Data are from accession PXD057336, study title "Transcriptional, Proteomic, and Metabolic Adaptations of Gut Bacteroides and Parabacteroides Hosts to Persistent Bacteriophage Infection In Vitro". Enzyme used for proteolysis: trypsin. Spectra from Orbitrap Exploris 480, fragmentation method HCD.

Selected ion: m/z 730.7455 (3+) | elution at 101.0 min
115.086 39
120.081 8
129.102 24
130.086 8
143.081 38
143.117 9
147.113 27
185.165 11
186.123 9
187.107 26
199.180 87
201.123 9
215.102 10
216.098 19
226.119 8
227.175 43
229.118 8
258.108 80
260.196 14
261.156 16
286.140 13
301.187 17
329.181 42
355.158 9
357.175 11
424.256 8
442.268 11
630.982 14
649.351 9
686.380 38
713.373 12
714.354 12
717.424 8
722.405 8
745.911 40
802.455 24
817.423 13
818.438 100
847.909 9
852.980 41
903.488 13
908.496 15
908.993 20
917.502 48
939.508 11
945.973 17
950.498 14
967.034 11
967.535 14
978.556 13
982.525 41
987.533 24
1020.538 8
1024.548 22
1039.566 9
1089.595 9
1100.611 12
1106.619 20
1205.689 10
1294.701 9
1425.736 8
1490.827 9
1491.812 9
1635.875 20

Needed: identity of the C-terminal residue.
Lysine, K.

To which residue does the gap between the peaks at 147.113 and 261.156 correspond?
A residue mass of 114.043, that of asparagine (N), matches the observed gap of 114.043.

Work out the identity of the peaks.
* 147.113 = y1
* 261.156 = y2
* 686.380 = y6
* 817.423 = y7
* 987.533 = y9
* 1100.611 = y10
* 1294.701 = y12
* 1425.736 = y13
* 713.373 = y13^2
* 1635.875 = y15
* 818.438 = y15^2
* 903.488 = y17^2
* 982.525 = y19^2
* 227.175 = b2
* 442.268 = b5
* 908.993 = b18^2
* 129.102 = y1-H2O
* 130.086 = y1-NH3
* 424.256 = b5-H2O
* 199.180 = a2
* 216.098 = int(SAG)
* 329.181 = int(QSI)
* 649.351 = int(PIMGHL)

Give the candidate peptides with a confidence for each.
ILSAGIPIMGHLGLMPQSINK
Reliability: 99%
Runners-up: none in contention
Probably mixed in: AADVETLGDLVQFNKTDLLK [z=3] - b2 143.081, b3 258.108, y2 260.196, b4 357.175, y8 978.556, y9 1106.619, y10 1205.689, y13 1490.827